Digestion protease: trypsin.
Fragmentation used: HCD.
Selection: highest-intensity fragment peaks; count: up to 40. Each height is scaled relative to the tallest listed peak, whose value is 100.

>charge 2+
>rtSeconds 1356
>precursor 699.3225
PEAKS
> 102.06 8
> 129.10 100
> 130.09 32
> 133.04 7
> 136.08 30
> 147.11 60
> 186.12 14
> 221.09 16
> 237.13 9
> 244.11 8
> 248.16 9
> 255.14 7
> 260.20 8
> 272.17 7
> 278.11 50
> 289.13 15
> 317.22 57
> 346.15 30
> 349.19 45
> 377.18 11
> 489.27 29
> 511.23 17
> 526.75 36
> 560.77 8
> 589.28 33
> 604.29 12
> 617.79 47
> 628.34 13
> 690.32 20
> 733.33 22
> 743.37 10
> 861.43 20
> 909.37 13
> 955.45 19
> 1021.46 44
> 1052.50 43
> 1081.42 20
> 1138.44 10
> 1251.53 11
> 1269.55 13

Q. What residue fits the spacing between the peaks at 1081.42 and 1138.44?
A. The gap amounts to 57.02; the matching residue is glycine (G) at residue mass 57.02.

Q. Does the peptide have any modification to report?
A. Yes. Modification(s): carbamidomethylation on C5.

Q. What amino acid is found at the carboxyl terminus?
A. Residue: lysine (K).

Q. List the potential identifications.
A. YGGVC[+57.0215]KEDGDGLK
Estimated probability: 0.99

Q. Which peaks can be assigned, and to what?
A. imm. E (102.06), y1-H2O (129.10), y1-NH3 (130.09), imm. C(cam) (133.04), imm. Y (136.08), y1 (147.11), b2 (221.09), y2 (260.20), b3 (278.11), internal-C[+57.0215]K (289.13), y3 (317.22), a4 (349.19), b4 (377.18), y5 (489.27), y9^2+ (511.23), y10^2+ (560.77), y11^2+ (589.28), y6 (604.29), y12^2+ (617.79), precursor-H2O^2+ (690.32), y7 (733.33), y8 (861.43), b8 (909.37), y9 (1021.46), b10 (1081.42), b11 (1138.44), b12 (1251.53)

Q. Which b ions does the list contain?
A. b2, b3, b4, b8, b10, b11 and b12.